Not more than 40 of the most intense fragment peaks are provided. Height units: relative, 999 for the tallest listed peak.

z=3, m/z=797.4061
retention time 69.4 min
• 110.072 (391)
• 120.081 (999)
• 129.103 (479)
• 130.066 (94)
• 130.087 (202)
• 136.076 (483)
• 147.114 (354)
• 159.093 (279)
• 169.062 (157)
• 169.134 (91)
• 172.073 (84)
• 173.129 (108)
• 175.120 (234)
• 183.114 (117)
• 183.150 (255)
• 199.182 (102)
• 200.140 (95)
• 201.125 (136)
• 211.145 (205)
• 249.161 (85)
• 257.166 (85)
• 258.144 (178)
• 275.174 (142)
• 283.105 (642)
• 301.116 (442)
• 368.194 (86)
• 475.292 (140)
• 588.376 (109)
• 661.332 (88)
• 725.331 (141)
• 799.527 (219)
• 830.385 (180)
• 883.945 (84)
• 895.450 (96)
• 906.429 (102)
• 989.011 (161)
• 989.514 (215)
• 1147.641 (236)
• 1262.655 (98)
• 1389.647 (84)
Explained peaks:
| m/z | ion |
|---|---|
| 147.114 | y1 |
| 275.174 | y2 |
| 475.292 | y4 |
| 588.376 | y5 |
| 1147.641 | y10 |
| 1262.655 | y11 |
| 883.945 | y15++ |
| 989.011 | y17++ |
| 301.116 | b3 |
| 129.103 | y1-H2O |
| 130.087 | y1-NH3 |
| 258.144 | y2-NH3 |
| 169.062 | b2-H2O |
| 283.105 | b3-H2O |
| 172.073 | internal GN |
| 173.129 | internal LS-CO |
| 183.114 | internal LS-H2O |
| 183.150 | internal LP-CO |
| 201.125 | internal LS |
| 211.145 | internal LP |
| 110.072 | H immonium |
| 120.081 | F immonium |
| 136.076 | Y immonium |
| 989.514 | y17++ isotope |
Candidate: EGNLPLYGFHDPESFVLSIQK - 90%
Molecular formula: C111H164N26O33 | Mass error: +0.4 ppm | Intensity explained: 76% | Bond coverage: 9 of 20 | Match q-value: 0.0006 | Precursor neutral mass: 2389.196 Da | Order not shown by the fragments: E1-N3, P5-L6, Y7-H10, P12-V16, S18-I19

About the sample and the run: The protease used was trypsin. The data were collected using HCD fragmentation.